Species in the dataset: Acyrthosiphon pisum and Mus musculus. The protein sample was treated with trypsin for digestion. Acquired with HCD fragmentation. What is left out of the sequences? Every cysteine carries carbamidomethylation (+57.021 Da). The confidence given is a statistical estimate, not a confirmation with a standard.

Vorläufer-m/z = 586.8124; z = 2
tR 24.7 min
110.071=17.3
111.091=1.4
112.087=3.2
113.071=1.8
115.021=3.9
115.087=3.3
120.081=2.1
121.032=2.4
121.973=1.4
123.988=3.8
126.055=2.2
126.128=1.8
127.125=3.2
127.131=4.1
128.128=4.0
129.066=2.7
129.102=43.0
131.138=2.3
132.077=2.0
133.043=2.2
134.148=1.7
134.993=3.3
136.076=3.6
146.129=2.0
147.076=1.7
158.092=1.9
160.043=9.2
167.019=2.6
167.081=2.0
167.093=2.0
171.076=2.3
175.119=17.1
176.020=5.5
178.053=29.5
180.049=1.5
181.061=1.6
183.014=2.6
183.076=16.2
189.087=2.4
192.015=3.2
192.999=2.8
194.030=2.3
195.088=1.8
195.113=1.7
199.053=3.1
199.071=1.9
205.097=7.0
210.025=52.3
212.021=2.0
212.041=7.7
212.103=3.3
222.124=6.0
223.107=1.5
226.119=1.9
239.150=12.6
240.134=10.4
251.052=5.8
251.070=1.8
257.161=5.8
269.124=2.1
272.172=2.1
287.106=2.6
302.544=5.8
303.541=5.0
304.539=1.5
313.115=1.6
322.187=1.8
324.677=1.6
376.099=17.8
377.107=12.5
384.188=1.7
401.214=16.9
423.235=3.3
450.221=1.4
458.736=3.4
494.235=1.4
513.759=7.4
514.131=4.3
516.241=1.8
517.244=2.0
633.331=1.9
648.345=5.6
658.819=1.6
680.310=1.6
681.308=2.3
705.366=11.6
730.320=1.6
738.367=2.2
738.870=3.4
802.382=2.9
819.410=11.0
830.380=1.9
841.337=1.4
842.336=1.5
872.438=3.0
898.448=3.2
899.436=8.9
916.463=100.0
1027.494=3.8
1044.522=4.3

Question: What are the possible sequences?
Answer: KQPNGPQTFR - 0.99

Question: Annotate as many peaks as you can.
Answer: 112.087 imm. R-NH3 | 120.081 imm. F | 158.092 y1-NH3 | 175.119 y1 | 239.150 b2-H2O | 240.134 b2-NH3 | 257.161 b2 | 269.124 PNG internal | 322.187 y2 | 324.677 y5²⁺ | 384.188 GPQT internal | 423.235 y3 | 450.221 y8-NH3²⁺ | 458.736 y8²⁺ | 494.235 PNGPQ internal | 513.759 y9-H2O²⁺ | 648.345 y5 | 705.366 y6 | 802.382 y7-NH3 | 819.410 y7 | 898.448 y8-H2O | 899.436 y8-NH3 | 916.463 y8 | 1027.494 y9-NH3 | 1044.522 y9